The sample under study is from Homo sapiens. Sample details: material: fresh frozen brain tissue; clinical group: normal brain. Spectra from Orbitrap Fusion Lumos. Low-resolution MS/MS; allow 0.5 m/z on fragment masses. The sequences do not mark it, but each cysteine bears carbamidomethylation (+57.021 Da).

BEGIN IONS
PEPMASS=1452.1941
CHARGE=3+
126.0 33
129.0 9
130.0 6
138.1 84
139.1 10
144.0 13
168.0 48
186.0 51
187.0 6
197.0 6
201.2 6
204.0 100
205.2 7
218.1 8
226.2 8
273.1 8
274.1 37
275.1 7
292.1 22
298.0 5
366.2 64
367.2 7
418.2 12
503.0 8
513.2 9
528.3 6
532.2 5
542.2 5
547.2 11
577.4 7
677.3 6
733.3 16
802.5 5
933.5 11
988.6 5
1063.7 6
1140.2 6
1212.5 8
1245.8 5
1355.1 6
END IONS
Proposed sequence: no peptide assigned
Observed mass: 4353.560 Da